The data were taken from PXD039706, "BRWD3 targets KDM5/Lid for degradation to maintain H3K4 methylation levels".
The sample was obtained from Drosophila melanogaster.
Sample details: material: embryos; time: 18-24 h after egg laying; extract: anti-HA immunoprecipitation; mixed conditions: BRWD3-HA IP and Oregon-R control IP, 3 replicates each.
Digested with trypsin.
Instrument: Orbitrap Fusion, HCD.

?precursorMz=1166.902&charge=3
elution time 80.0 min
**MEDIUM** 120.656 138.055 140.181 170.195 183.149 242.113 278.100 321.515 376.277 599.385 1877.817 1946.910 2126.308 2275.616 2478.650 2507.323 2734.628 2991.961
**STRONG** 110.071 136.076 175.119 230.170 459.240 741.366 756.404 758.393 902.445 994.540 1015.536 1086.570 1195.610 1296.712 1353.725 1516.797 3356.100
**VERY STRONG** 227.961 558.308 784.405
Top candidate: [TMT6plex]-GGDVPEPLSNYM[Oxidation]DAQYYGPIAIGSPPQNFR
Match probability: 90%
Formula: C154[13C]4H233N38[15N]O49S | Calculated monoisotopic mass: 3497.6765 Da | Intensity explained: 58% | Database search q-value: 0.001 | Species: Drosophila melanogaster | Neutral mass: 3497.684 Da | Specificity: one end was not made by the enzyme | Order not fixed by the main ion series: G1-D3, P5-E6, P7-L8, S9-N10, Y11-Y16, P19-I20, G23-S24, P25-F29
Peak labels:
- 136.076: immonium Y
- 175.119: y1
- 230.170: cleaved tag
- 242.113: GSP internal
- 459.240: b3
- 558.308: b4
- 741.366: y6-NH3
- 756.404: a6
- 758.393: y6
- 784.405: b6
- 902.445: y8
- 994.540: b8
- 1015.536: y9
- 1086.570: y10
- 1195.610: b10
- 1296.712: y12
- 1353.725: y13
- 1516.797: y14